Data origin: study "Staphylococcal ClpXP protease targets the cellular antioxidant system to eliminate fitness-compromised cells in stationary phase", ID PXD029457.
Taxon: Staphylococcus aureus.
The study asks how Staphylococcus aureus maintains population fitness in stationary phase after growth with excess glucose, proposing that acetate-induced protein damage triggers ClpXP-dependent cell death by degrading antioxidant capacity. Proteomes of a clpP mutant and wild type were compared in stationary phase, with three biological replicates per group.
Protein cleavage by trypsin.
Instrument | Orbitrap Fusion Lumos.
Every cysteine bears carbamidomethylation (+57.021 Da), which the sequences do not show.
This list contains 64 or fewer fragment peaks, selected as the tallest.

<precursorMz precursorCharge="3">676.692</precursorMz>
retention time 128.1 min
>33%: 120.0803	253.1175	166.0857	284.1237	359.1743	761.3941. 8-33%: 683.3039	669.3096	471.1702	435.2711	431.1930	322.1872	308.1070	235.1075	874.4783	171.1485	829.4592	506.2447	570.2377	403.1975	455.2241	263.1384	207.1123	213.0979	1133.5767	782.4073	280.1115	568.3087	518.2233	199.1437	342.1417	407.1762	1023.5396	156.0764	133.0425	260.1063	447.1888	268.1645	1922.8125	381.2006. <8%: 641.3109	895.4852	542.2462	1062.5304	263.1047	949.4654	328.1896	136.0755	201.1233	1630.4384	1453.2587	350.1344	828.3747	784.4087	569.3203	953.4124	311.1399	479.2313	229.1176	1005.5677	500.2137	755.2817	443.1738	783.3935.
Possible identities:
* ALHIPNDIMGALDVIIEGH | almost certain
Chemical formula: C90H146N24O27S
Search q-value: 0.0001
Protein's organism: Staphylococcus aureus
Precursor neutral mass: 2027.054 Da
Labelled peaks:
y1	156.0764
y2	213.0979
int MGA	260.1063
b3	322.1872
y3	342.1417
b7++	381.2006
b4	435.2711
y4	455.2241
y5	568.3087
b7	761.3941
y7	782.4073
b8	874.4783
y8	895.4852
y10	1023.5396
b10	1062.5304
b11	1133.5767